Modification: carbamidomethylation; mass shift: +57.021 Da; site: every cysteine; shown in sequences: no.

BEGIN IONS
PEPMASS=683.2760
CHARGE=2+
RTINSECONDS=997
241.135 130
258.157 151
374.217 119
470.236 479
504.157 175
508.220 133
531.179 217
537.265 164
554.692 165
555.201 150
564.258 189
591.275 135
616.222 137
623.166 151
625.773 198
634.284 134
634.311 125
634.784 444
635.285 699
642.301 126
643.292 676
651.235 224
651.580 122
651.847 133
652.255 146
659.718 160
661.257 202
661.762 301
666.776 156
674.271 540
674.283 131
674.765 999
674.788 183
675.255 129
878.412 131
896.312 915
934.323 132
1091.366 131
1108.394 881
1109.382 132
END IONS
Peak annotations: b2 at 258.157, b4 at 470.236, precursor-H3PO4 2+ at 634.284, precursor-H2O 2+ at 674.271, precursor-NH3 2+ at 674.765, y6 at 896.312, y8-NH3 at 1091.366, y8 at 1108.394
Call: TRPDGNCFY[+79.9663]R
Assignment confidence: 60%

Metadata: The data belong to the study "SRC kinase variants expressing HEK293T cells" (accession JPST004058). organism=Homo sapiens. Sample conditions: strain: HEK293T; material: cell lysate; extract: TiO2 phosphopeptide enrichment. The protein sample was treated with trypsin for digestion.